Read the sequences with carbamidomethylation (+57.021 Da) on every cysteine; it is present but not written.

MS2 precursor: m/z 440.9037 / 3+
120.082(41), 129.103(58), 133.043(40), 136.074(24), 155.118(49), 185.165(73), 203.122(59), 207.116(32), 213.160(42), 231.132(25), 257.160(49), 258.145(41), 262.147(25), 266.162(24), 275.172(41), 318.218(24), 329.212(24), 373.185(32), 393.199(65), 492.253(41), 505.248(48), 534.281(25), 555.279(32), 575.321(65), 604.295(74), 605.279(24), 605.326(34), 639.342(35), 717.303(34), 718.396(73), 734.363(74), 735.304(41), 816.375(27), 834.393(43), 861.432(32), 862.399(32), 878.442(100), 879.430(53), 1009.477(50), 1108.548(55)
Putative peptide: LVVMCLSKDQK
Confidence in the match: 0.99
Chemical formula: C56H101N15O17S2 | Mass error: -3.7 ppm | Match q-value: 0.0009 | Protein match: Cofilin-2-like (cfl1l, A0A8C2K9K4) | Protein positions: 33-43 | Stretches of unproven order: L1-V2, C5-L6, S7-D9, Q10-K11
What each peak is:
120.082(41) = ?, 129.103(58) = y1-H2O, 133.043(40) = Imm-C(cam), 136.074(24) = ?, 155.118(49) = ?, 185.165(73) = a2, 203.122(59) = ?, 207.116(32) = ?, 213.160(42) = b2, 231.132(25) = ?, 257.160(49) = y2-H2O, 258.145(41) = y2-NH3, 262.147(25) = ?, 266.162(24) = ?, 275.172(41) = y2, 318.218(24) = ?, 329.212(24) = ?, 373.185(32) = ?, 393.199(65) = ?, 492.253(41) = ?, 505.248(48) = y8(2+), 534.281(25) = ?, 555.279(32) = ?, 575.321(65) = ?, 604.295(74) = ?, 605.279(24) = ?, 605.326(34) = y5, 639.342(35) = ?, 717.303(34) = ?, 718.396(73) = ?, 734.363(74) = ?, 735.304(41) = ?, 816.375(27) = ?, 834.393(43) = ?, 861.432(32) = ?, 862.399(32) = ?, 878.442(100) = y7, 879.430(53) = ?, 1009.477(50) = y8, 1108.548(55) = y9

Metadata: The sample is from Cyprinus carpio. The sample: material: skin mucus; treatment: non-exposed control; group: non-exposed control. Digest: trypsin. Tandem mass spectra were obtained on TripleTOF 5600.